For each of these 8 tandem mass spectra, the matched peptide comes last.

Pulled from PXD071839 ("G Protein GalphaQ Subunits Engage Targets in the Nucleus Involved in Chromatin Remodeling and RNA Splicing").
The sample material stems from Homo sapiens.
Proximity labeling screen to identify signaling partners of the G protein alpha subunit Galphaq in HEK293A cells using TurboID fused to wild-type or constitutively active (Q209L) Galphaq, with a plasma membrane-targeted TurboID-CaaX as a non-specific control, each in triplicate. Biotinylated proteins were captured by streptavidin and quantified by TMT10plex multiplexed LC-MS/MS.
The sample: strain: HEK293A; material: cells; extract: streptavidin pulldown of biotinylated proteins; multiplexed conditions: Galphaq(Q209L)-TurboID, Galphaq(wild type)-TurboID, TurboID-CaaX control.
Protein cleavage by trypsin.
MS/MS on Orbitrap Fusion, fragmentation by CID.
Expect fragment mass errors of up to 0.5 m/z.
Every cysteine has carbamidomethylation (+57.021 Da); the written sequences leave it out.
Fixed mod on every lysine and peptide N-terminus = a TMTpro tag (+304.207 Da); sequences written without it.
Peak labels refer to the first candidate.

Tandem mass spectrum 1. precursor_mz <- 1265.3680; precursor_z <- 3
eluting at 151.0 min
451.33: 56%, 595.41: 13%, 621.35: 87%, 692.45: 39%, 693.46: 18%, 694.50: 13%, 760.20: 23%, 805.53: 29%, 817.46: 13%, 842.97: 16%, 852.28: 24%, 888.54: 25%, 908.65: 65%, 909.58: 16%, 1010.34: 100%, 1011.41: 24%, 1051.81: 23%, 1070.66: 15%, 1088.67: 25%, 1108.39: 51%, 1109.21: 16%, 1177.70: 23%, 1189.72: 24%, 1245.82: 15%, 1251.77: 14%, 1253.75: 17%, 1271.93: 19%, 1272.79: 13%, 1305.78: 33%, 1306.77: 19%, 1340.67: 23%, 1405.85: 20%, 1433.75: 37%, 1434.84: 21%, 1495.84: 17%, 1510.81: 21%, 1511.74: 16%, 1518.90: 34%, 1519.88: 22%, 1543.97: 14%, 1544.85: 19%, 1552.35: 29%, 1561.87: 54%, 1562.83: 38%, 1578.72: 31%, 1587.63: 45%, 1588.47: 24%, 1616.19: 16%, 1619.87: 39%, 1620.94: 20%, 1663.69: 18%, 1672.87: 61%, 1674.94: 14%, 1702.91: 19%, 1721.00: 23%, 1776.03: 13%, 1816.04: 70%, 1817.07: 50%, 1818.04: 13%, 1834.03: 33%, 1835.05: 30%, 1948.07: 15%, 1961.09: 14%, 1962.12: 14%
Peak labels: 451.33 y1 +K, 621.35 y3 +GL, 692.45 y4 +A, 805.53 y5 +L, 1177.70 y8 +DQE, 1305.78 y9 +Q, 1433.75 y10 +Q, 1561.87 y11 +Q, 1674.94 y12 +I, 1776.03 y13 +T, 1961.09 y15 +NA, 817.46 b5, 888.54 b6 +A, 1088.67 b8 +SL, 1189.72 b9 +T, 595.41 b9++, 1405.85 b11 +SE, 1518.90 b12 +L, 1619.87 b13 +T, 1721.00 b14 +T, 1834.03 b15 +L, 1948.07 b16 +N, 1010.34 b17++ +A, 1587.63 b27++, 1616.19 b28++ +G, 1672.87 b29++ +L, 1544.85 y11-NH3, 1070.66 b8-H2O, 1702.91 b14-H2O, 1816.04 b15-H2O, 908.65 b15-H2O++, 1051.81 b18-H2O++, 1108.39 b19-H2O++, 693.46 y4 13C, 1306.77 y9 13C, 1434.84 y10 13C, 1519.88 b12 13C, 1562.83 y11 13C, 1620.94 b13 13C, 1817.07 b15-H2O 13C, 1835.05 b15 13C, 1962.12 y15 13C
Sequences that fit:
* LTAQVASLTSELTTLNATIQQQDQELAGLK: 0.99
Formula: C152[13C]14H283N39[15N]4O56
Explained intensity: 77%
Backbone bonds with an ion: 21 of 29
From protein: Nuclear mitotic apparatus protein 1 (NUMA1, Q14980)
Protein positions: 496-525
Organism: Homo sapiens
Order not fixed by the main ion series: L1-V5, S7-L8, S10-E11, D23-E25

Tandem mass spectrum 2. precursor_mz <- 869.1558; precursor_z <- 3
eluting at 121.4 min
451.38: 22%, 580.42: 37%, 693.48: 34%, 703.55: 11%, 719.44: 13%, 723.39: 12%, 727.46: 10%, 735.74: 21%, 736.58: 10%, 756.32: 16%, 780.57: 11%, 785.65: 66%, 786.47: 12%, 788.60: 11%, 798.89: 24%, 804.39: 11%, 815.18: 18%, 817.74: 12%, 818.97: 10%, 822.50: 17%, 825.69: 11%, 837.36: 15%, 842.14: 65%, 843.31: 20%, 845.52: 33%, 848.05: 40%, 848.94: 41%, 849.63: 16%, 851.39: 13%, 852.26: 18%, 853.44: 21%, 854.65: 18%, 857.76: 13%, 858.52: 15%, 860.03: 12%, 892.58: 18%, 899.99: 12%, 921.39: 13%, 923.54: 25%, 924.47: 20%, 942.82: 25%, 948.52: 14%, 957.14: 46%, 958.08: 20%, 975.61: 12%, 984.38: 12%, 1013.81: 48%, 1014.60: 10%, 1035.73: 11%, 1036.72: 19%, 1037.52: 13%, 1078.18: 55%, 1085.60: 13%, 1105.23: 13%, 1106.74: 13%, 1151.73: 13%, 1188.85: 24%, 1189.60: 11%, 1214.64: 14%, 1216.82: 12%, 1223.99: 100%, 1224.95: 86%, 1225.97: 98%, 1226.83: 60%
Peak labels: 451.38 y1 +K, 580.42 y2 +E, 693.48 y3 +I, 822.50 y4 +E, 923.54 y5 +T, 1036.72 y6 +I, 848.94 y9++ +KEV, 1085.60 y14++, 723.39 b4, 785.65 b9++, 842.14 b10++ +I, 892.58 b11++ +T, 957.14 b12++ +E, 1013.81 b13++ +I, 1078.18 b14++ +E
Sequences that fit:
* MTGEEGKEVITEIEK: 0.99
Formula: C95[13C]21H196N20[15N]6O37S
Explained intensity: 33%
Backbone bonds with an ion: 9 of 14
From protein: Telomere-associated protein RIF1 (RIF1, Q5UIP0)
Protein positions: 37-51
Organism: Homo sapiens
Order not fixed by the main ion series: T2-E4, E5-G6, K7-V9

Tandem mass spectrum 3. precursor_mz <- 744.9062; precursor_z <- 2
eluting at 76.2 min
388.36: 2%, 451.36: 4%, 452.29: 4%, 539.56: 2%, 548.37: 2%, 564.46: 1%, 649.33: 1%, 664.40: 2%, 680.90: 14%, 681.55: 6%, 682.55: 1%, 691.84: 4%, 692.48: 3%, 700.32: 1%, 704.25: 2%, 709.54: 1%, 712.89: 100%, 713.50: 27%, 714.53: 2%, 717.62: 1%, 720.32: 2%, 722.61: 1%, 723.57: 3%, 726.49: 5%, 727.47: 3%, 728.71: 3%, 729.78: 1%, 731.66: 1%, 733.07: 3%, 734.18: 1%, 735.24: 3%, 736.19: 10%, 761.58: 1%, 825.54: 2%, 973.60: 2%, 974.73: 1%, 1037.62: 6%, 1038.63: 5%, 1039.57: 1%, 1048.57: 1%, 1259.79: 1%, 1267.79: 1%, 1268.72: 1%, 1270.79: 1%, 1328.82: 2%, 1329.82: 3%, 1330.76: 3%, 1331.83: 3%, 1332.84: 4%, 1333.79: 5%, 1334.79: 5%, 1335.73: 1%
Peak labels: 451.36 y1 +K, 825.54 y4 +M[Oxidation]NI, 1037.62 y6 +PD, 452.29 b1 +M[Oxidation], 736.19 p-H2O++
Sequences that fit:
* M[Oxidation]PDM[Oxidation]NIK: 0.90
Formula: C51[13C]14H111N11[15N]4O19S2
Explained intensity: 10%
Backbone bonds with an ion: 3 of 6
From protein: Neuroblast differentiation-associated protein AHNAK (AHNAK, Q09666)
Protein positions: 3533-3539
Organism: Homo sapiens
Order not fixed by the main ion series: P2-D3, M4-I6

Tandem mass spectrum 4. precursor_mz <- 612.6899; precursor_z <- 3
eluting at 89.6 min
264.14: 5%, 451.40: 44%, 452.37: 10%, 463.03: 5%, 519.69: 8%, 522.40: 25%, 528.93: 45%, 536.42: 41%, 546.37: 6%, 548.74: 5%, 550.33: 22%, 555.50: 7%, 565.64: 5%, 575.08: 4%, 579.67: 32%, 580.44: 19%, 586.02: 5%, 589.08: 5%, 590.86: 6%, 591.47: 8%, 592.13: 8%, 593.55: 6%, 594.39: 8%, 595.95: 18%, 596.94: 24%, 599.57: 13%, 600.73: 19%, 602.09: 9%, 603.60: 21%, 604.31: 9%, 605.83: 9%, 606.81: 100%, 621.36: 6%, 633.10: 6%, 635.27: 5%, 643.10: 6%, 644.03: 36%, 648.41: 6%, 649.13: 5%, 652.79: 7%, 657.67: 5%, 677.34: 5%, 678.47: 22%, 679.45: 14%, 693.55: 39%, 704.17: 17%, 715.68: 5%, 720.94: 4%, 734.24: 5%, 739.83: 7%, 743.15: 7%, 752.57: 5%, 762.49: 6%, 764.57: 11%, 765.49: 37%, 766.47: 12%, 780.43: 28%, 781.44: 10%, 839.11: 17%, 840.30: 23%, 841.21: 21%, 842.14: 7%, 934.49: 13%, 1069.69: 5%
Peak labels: 451.40 y1 +K, 550.33 y2 +V, 621.36 y3 +A, 678.47 y4 +G, 765.49 y5 +S, 528.93 y8++ +PGH, 546.37 b2 +LQ, 780.43 b4 +SF, 934.49 b6 +PG, 536.42 b7++ +H, 579.67 b8++ +S, 644.03 b10++ +GA, 693.55 b11++ +V, 604.31 y3-NH3, 762.49 b4-H2O, 606.81 p-H2O+++, 452.37 y1 13C, 766.47 y5 13C, 781.44 b4 13C
Sequences that fit:
* LQSFPGHSGAVK: 0.99
Formula: C71[13C]14H136N18[15N]4O22
Explained intensity: 55%
Backbone bonds with an ion: 8 of 11
From protein: WD repeat-containing protein 81 (WDR81, Q562E7)
Protein positions: 1641-1652
Organism: Homo sapiens
Order not fixed by the main ion series: L1-Q2, S3-F4, P5-G6

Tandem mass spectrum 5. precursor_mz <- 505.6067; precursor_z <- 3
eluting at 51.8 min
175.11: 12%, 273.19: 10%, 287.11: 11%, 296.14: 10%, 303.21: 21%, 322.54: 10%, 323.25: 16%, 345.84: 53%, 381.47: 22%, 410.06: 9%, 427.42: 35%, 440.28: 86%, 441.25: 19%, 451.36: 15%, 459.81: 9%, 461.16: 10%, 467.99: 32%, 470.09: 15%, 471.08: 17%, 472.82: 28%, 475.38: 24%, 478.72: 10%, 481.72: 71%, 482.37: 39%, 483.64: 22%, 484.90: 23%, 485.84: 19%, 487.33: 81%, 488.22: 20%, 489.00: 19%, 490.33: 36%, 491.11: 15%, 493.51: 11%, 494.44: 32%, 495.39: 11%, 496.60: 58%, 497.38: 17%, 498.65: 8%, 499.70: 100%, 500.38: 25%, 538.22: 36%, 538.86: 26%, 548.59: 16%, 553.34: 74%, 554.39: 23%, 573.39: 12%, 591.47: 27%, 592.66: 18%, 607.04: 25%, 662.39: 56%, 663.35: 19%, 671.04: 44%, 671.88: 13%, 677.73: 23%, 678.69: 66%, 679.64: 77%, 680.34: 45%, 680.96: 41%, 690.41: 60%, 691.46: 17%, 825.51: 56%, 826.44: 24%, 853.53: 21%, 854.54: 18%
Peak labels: 175.11 y1 +R, 303.21 y2 +Q, 440.28 y3 +H, 553.34 y4 +L, 690.41 y5 +H, 345.84 y5++, 853.53 y6 +Y, 427.42 y6++, 490.33 b2 +AN, 591.47 b3 +T, 662.39 b4 +A, 825.51 b5 +Y, 481.72 b6++ +H, 538.22 b7++ +L, 607.04 b8++ +H, 671.04 b9++ +Q, 573.39 b3-H2O, 472.82 b6-H2O++, 499.70 p-H2O+++, 441.25 y3 13C, 554.39 y4 13C, 663.35 b4 13C, 691.46 y5 13C, 826.44 b5 13C
Sequences that fit:
* ANTAYHLHQR: 0.99
Formula: C60[13C]7H104N20[15N]2O18
Explained intensity: 50%
Backbone bonds with an ion: 8 of 9
From protein: Erbin (ERBIN, Q96RT1)
Protein positions: 1038-1047
Organism: Homo sapiens
Order not fixed by the main ion series: A1-N2

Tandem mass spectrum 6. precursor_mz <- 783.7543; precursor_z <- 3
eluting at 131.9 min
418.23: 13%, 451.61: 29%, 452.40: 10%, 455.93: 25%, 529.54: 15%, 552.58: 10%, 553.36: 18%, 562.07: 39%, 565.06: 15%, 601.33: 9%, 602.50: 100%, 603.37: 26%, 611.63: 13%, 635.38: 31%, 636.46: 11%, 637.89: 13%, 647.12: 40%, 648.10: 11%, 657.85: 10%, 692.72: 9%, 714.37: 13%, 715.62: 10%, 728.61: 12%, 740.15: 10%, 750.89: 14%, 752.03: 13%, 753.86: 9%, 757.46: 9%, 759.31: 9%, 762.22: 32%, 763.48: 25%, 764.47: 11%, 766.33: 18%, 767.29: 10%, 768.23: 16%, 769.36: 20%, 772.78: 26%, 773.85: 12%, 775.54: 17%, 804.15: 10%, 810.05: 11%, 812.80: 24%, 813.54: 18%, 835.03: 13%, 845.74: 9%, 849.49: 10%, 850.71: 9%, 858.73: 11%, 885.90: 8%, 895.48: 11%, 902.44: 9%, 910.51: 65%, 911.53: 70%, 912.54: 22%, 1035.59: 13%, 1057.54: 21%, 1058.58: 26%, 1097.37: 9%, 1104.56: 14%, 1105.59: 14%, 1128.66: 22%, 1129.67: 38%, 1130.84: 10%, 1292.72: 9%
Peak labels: 601.33 y5, 714.37 y6 +L, 813.54 y7 +V, 910.51 y8 +P, 455.93 y8++, 1057.54 y9 +F, 529.54 y9++, 1128.66 y10 +A, 565.06 y10++, 657.85 y12++ +SV, 750.89 y14++ +AD, 418.23 b1 +L, 602.50 b3 +AL, 762.22 b4 +C, 849.49 b5 +S, 1035.59 b7 +AD, 562.07 b8++ +S, 611.63 b9++ +V, 1292.72 b10 +A, 647.12 b10++, 902.44 b6-H2O, 1104.56 b8-H2O, 603.37 b3 13C
Sequences that fit:
* LALCSADSVAFPVLTHSTR: 0.99
Formula: C97[13C]7H170N26[15N]2O31S
Explained intensity: 45%
Backbone bonds with an ion: 12 of 18
From protein: GTPase-activating protein and VPS9 domain-containing protein 1 (GAPVD1, Q14C86)
Protein positions: 1126-1144
Organism: Homo sapiens
Order not fixed by the main ion series: A2-L3, A6-D7, T15-R19

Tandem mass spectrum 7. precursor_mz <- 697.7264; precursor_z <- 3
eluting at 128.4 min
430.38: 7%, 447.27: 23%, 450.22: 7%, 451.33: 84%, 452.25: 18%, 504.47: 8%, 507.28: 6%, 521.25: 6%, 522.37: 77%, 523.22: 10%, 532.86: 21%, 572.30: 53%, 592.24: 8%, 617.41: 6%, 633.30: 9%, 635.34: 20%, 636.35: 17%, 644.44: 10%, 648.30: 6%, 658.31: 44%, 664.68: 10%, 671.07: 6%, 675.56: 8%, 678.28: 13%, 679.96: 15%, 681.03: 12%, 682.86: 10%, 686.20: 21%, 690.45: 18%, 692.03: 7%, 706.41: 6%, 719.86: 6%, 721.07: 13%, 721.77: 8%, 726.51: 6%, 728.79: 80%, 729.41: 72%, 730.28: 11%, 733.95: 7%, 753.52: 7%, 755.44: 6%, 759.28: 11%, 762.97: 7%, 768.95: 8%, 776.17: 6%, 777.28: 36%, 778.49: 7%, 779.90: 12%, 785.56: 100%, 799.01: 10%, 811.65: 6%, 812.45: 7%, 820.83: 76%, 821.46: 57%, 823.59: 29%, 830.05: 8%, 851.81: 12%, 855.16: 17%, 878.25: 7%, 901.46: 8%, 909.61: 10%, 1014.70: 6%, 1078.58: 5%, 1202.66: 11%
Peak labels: 451.33 y1 +K, 522.37 y2 +A, 635.34 y3 +L, 706.41 y4 +A, 759.28 b4, 901.46 b6 +AA, 1014.70 b7 +I, 572.30 b8++ +Q, 728.79 b11++ +ENA, 785.56 b12++ +L, 617.41 y3-H2O, 719.86 b11-H2O++, 820.83 b13++ or y13++, 523.22 y2 13C
Sequences that fit:
* FGSYAAIQENALAK: 0.99
Formula: C83[13C]14H153N19[15N]4O27
Explained intensity: 44%
Backbone bonds with an ion: 8 of 13
From protein: Phospholipase D1 (PLD1, Q13393)
Protein positions: 340-353
Organism: Homo sapiens
Order not fixed by the main ion series: F1-Y4, E9-N10

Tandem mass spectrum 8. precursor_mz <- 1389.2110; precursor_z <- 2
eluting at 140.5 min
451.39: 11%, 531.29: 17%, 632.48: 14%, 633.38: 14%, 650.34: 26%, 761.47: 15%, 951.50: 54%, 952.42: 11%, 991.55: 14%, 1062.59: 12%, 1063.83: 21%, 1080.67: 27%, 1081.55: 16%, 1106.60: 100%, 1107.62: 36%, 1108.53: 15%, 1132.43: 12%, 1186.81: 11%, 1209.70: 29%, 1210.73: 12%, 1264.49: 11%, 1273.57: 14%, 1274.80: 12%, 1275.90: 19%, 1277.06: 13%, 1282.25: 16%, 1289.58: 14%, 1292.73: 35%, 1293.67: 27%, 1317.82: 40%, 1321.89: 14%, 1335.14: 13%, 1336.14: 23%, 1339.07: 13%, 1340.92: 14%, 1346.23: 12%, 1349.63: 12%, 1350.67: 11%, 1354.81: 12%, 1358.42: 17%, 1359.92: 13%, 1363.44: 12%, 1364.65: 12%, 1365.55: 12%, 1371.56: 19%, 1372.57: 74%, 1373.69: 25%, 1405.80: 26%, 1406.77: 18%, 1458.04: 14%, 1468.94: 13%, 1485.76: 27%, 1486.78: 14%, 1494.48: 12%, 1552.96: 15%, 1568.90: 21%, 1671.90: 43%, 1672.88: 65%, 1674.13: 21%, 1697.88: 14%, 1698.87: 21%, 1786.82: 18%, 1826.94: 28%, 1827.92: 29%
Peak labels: 451.39 y1 +K, 650.34 y3 +QA, 951.50 y6 +GED, 1080.67 y7 +E, 1209.70 y8 +E, 1372.57 y9 +Y, 1485.76 y10 +L, 1671.90 y11 +W, 1786.82 y12 +D, 531.29 b2 +LL, 632.48 b3 +T, 761.47 b4 +E, 991.55 b6 +TE, 1106.60 b7 +D, 1292.73 b8 +W, 1405.80 b9 +L, 1568.90 b10 +Y, 1697.88 b11 +E, 1826.94 b12 +E, 1062.59 y7-H2O, 952.42 y6 13C, 1081.55 y7 13C, 1107.62 b7 13C, 1210.73 y8 13C, 1293.67 b8 13C, 1373.69 y9 13C, 1406.77 b9 13C, 1486.78 y10 13C, 1827.92 b12 13C
Sequences that fit:
* LLTETEDWLYEEGEDQAK: 0.99
Formula: C111[13C]14H191N23[15N]4O43
Explained intensity: 58%
Backbone bonds with an ion: 12 of 17
From protein: Heat shock protein 105 kDa (HSPH1, Q92598)
Protein positions: 668-685
Organism: Homo sapiens
Order not fixed by the main ion series: L1-L2, T5-E6, G13-D15, Q16-A17